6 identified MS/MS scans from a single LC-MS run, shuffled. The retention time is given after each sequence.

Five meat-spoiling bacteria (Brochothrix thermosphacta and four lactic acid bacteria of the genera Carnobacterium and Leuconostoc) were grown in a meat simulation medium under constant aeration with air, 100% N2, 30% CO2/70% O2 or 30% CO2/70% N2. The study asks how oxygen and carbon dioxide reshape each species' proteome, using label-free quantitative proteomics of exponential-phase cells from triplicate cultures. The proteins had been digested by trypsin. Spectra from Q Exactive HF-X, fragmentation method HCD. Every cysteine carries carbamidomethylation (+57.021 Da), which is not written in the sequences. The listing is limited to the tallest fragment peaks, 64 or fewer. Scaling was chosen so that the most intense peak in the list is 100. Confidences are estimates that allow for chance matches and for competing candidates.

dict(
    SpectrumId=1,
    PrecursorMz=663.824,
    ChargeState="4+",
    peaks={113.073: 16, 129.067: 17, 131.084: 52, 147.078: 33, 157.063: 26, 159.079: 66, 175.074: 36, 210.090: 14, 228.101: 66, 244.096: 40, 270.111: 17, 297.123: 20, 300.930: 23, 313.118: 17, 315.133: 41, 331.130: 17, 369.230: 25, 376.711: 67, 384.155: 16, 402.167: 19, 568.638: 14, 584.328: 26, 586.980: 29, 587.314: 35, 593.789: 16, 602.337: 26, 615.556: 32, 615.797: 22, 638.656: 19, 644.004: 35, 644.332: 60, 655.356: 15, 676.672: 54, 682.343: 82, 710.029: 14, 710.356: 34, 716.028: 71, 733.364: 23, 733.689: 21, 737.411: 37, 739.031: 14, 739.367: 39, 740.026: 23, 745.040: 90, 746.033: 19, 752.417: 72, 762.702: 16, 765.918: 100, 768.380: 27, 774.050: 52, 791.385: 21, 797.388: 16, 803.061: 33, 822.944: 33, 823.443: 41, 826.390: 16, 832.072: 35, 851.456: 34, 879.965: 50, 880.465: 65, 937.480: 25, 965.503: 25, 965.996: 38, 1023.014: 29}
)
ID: ASSSSSTNGN(deam)GGNGGGRPPKEPATNPPR
Conf.: 0.90
Competing matches: ASSSSSTN(deam)GNGGNGGGRPPKEPATNPPR, 0.05
The site of the modification is ambiguous.
Peak annotations (first sequence):
765.918 → y15 2+
745.040 → y23 3+
682.343 → y21 3+
752.417 → y7
716.028 → y22 3+
376.711 → y7 2+
159.079 → b2
228.101 → b3-H2O
880.465 → y18 2+ isotope
644.332 → y20 3+
131.084 → a2
774.050 → y24 3+
879.965 → y18 2+
823.443 → y16 2+ isotope
315.133 → b4-H2O
965.996 → y20 2+
737.411 → y14 2+
175.074 → int(SS)
587.314 → y18 3+ isotope
832.072 → y26 3+
851.456 → y17 2+
822.944 → y16 2+
803.061 → y25 3+
147.078 → int(SS-CO)
586.980 → y18 3+
1023.014 → y21 2+
584.328 → y5
157.063 → int(SS-H2O)
602.337 → y11 2+
937.480 → y19 2+
369.230 → y3
402.167 → b5-H2O
655.356 → y6
RT: 23.4 min

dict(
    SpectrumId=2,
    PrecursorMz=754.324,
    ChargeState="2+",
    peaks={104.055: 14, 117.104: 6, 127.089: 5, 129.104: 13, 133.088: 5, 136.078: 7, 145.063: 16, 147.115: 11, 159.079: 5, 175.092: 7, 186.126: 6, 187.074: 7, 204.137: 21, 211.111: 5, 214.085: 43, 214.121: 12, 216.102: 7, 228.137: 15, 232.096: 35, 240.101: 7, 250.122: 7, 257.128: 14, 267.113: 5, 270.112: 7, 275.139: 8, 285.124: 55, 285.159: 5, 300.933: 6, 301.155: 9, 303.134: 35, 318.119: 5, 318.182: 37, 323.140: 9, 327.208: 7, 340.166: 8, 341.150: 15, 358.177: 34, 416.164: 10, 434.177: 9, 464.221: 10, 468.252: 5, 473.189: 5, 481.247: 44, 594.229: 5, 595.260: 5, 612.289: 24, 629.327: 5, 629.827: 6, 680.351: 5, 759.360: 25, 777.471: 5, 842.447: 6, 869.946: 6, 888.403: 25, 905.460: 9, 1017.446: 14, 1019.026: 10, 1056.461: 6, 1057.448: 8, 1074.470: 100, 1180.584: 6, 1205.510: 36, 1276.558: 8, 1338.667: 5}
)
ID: SGSAMGEEFMYNGK
Conf.: 0.99
Competing matches: n/a
Peak annotations:
1074.470 → y9
285.124 → b4-H2O
481.247 → y4
214.085 → b3-H2O
318.182 → y3
1205.510 → y10
232.096 → b3
303.134 → b4
759.360 → y6
888.403 → y7
612.289 → y5
204.137 → y2
145.063 → b2
1017.446 → y8
104.055 → M immonium
129.104 → y1-H2O
147.115 → y1
416.164 → b5-H2O
464.221 → y4-NH3
301.155 → y3-NH3
434.177 → b5
1057.448 → y9-NH3
275.139 → a4
1276.558 → y11
136.078 → Y immonium
187.074 → int(GE)
216.102 → int(GSA)
1056.461 → y9-H2O
186.126 → y2-H2O
473.189 → b6-H2O
595.260 → y5-NH3
318.119 → int(MGE)
159.079 → int(SA)
RT: 42.8 min

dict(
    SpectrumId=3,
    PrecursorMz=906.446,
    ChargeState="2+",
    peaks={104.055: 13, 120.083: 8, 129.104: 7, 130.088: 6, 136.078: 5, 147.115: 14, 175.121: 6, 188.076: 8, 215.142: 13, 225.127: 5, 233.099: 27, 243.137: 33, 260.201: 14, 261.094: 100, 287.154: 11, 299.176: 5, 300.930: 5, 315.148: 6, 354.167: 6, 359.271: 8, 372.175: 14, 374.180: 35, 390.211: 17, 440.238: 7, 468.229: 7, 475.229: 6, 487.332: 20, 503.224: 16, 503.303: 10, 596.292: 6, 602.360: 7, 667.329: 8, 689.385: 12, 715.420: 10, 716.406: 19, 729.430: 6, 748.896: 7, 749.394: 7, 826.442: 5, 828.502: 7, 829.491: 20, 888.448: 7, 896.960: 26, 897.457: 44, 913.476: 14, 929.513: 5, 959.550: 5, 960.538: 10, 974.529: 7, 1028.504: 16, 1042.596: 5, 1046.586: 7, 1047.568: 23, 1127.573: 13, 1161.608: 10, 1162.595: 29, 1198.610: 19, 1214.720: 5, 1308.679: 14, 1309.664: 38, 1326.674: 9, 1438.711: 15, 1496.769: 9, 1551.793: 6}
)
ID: MELEFDSMINN(deam)GAVIK
Conf.: 0.99
Competing matches: n/a
Peak annotations:
261.094 → b2
1309.664 → y12
374.180 → b3
243.137 → int(EL)
1162.595 → y11
233.099 → a2
1047.568 → y10
487.332 → y5
829.491 → y8
716.406 → y7
390.211 → int(LEF)
503.224 → b4
1438.711 → y13
260.201 → y2
147.115 → y1
215.142 → int(EL-CO)
104.055 → M immonium
960.538 → y9
120.083 → F immonium
359.271 → y3
602.360 → y6
129.104 → y1-H2O
1551.793 → y14
475.229 → a4
130.088 → y1-NH3
225.127 → int(EL-H2O)
RT: 58.3 min

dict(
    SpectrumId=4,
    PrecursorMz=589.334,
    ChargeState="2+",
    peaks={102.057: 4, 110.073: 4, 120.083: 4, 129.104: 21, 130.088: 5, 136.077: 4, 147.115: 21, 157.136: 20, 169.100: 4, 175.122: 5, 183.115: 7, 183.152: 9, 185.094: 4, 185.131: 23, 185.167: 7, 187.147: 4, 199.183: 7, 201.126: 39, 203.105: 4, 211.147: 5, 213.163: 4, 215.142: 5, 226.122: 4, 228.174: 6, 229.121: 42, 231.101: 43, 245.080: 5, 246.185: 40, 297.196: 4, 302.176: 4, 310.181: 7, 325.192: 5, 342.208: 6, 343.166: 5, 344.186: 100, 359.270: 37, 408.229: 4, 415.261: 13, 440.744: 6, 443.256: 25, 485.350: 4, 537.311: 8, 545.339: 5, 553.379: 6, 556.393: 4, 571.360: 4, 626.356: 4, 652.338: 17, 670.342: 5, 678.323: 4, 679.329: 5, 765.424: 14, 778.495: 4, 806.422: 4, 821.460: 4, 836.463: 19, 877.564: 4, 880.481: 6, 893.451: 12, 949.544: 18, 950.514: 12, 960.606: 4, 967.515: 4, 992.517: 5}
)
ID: VEIALN(deam)NIYK
Conf.: 0.95
Competing matches: n/a
Peak annotations:
229.121 → b2
201.126 → a2
129.104 → y1-H2O
147.115 → y1
836.463 → y7
949.544 → y8
652.338 → y5
765.424 → y6
537.311 → y4
310.181 → y2
342.208 → b3
130.088 → y1-NH3
343.166 → int(LN(deam)N)
136.077 → Y immonium
102.057 → E immonium
RT: 48.0 min

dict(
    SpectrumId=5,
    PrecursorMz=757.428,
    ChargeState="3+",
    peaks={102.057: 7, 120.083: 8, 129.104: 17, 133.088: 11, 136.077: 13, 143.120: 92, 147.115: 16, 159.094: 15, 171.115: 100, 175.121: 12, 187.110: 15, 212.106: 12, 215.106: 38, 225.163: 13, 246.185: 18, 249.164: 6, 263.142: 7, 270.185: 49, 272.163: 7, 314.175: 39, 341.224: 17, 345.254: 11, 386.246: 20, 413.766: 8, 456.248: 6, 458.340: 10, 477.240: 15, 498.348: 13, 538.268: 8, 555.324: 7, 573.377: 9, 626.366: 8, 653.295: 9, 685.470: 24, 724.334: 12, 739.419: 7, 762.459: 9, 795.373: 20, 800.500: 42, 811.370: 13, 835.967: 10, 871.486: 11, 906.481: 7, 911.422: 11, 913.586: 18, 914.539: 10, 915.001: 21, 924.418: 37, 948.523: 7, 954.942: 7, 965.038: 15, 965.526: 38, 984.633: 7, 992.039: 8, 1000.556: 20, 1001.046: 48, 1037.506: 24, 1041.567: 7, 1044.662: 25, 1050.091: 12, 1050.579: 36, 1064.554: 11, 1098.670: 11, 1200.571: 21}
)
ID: AVVATSAEEAN(deam)KNAIDGGILVVK
Conf.: 0.85
Competing matches: AVVATSAEEANKN(deam)AIDGGILVVK, 0.05
The site of the modification is ambiguous.
Peak annotations (first sequence):
171.115 → b2
143.120 → a2
270.185 → b3
1001.046 → y20 2+
800.500 → y8
965.526 → y19 2+
1050.579 → y21 2+
685.470 → y7
915.001 → y18 2+
246.185 → y2
913.586 → y9
341.224 → b4
129.104 → y1-H2O
147.115 → y1
345.254 → y3
871.486 → y17 2+
1098.670 → y11
458.340 → y4
835.967 → y16 2+
992.039 → y20-H2O 2+
272.163 → int(VAT)
906.481 → y18-NH3 2+
984.633 → y10
102.057 → E immonium
1041.567 → y21-H2O 2+
RT: 49.0 min

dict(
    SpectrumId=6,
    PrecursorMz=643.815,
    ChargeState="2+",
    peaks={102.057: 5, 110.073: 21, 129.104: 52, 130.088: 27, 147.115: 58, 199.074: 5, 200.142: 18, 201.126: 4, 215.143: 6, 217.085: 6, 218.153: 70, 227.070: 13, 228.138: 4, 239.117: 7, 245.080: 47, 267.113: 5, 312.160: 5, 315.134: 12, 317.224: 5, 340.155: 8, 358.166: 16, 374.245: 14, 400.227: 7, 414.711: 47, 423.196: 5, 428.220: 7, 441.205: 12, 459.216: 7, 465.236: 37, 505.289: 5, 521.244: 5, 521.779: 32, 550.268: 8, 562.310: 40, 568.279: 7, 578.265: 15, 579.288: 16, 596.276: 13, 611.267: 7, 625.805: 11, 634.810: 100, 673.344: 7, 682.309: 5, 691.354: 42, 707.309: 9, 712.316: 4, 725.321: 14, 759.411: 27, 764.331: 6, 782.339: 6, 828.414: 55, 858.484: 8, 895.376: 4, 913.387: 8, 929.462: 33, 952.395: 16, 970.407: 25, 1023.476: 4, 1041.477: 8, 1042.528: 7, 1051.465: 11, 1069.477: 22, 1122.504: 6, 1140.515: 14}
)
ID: EDLTHEGMGVAK
Conf.: 0.99
Competing matches: n/a
Peak annotations:
634.810 → parent-H2O 2+
218.153 → y2
147.115 → y1
828.414 → y8
129.104 → y1-H2O
245.080 → b2
414.711 → y8 2+
691.354 → y7
562.310 → y6
465.236 → y9 2+
929.462 → y9
521.779 → y10 2+
130.088 → y1-NH3
970.407 → b9
1069.477 → b10
110.073 → H immonium
200.142 → y2-H2O
952.395 → b9-H2O
579.288 → y11 2+
358.166 → b3
578.265 → b5-H2O
725.321 → b6
1140.515 → b11
374.245 → y4
227.070 → b2-H2O
596.276 → b5
441.205 → b4-H2O
1051.465 → b10-H2O
707.309 → b6-H2O
913.387 → b8
1041.477 → a10
340.155 → b3-H2O
673.344 → y7-H2O
239.117 → int(TH)
568.279 → a5
459.216 → b4
1122.504 → b11-H2O
215.143 → int(LT)
764.331 → b7-H2O
217.085 → a2
782.339 → b7
317.224 → y3
102.057 → a1
505.289 → y5
267.113 → int(HE)
201.126 → y2-NH3
895.376 → b8-H2O
228.138 → int(GVA)
RT: 34.6 min